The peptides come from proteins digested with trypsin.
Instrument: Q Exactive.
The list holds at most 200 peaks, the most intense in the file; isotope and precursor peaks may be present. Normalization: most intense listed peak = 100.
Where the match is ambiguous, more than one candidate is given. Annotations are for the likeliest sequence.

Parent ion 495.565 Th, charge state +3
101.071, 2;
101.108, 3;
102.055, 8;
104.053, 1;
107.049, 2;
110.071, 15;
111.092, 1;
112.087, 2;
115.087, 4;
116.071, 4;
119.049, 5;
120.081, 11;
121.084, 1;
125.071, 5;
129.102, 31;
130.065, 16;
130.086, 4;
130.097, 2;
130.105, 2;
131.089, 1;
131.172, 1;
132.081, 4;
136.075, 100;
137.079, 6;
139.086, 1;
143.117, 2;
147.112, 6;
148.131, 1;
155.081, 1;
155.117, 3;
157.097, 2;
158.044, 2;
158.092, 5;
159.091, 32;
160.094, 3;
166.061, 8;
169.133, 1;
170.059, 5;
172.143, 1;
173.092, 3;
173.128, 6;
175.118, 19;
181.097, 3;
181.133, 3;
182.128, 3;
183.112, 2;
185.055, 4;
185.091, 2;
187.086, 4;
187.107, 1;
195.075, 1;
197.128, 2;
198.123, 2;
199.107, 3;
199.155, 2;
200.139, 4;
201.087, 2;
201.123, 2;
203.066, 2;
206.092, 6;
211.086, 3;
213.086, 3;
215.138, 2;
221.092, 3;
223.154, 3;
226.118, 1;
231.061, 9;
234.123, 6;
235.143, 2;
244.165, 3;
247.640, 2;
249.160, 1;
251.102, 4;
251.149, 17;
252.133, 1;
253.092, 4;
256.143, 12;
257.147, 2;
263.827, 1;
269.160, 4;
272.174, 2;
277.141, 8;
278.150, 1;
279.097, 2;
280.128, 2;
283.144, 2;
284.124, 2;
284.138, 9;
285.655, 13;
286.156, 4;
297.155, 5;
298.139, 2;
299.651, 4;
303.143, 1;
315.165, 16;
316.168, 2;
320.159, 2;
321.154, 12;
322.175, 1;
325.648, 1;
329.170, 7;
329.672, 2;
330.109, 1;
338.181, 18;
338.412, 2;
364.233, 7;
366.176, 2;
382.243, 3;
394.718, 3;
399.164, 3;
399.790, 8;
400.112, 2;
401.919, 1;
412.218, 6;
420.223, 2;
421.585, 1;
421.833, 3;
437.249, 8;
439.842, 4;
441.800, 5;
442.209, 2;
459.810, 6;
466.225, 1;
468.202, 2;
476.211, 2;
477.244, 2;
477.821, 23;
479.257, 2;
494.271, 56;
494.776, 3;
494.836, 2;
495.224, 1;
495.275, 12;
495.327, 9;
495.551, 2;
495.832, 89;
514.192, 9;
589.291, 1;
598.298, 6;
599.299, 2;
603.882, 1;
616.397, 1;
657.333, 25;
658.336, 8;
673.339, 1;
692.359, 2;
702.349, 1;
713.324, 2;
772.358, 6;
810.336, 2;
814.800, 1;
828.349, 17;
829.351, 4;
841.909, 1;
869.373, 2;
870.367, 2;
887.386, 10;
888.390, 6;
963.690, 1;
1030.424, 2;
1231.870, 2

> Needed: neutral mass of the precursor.
Evaluating 3 × (m/z − 1.00728) gives 1483.673 Da.

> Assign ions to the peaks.
175.118 (y1 +R); 338.181 (y2 +Y); 437.249 (y3 +V); 247.640 (y4++ +G); 657.333 (y5 +Y); 329.170 (y5++); 772.358 (y6 +D); 887.386 (y7 +N(+0.98)); 200.139 (b2 +KA); 315.165 (b3 +D); 412.218 (b4 +P); 598.298 (b5 +W); 299.651 (b5++); 713.324 (b6 +N(+0.98)); 828.349 (b7 +D); 158.092 (y1-NH3); 321.154 (y2-NH3); 420.223 (y3-NH3); 477.244 (y4-NH3); 869.373 (y7-H2O); 182.128 (b2-H2O); 183.112 (b2-NH3); 297.155 (b3-H2O); 298.139 (b3-NH3); 810.336 (b7-H2O); 1030.424 (b9-H2O); 101.108 (a1); 172.143 (a2); 129.102 (int. GV-CO); 157.097 (int. GV); 185.091 (int. DP-CO); 203.066 (int. N(+0.98)D-CO); 213.086 (int. DP); 221.092 (int. YG); 231.061 (int. N(+0.98)D); 251.102 (int. DY-CO); 256.143 (int. PW-CO); 279.097 (int. DY); 284.124 (int. ADP); 284.138 (int. PW); 320.159 (int. YGV); 399.164 (int. DPW); 514.192 (int. DPWN(+0.98)); 112.087 (immonium R-NH3); 136.075 (immonium Y); 159.091 (immonium W); 137.079 (immonium Y isotope); 160.094 (immonium W isotope); 257.147 (int. PW-CO isotope); 316.168 (b3 isotope); 329.672 (y5++ isotope); 599.299 (b5 isotope); 658.336 (y5 isotope); 829.351 (b7 isotope); 888.390 (y7 isotope)

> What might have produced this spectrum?
1. KADPWN(+0.98)DYGVYR | 0.99

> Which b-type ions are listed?
b2, b3, b4, b5, b6 and b7.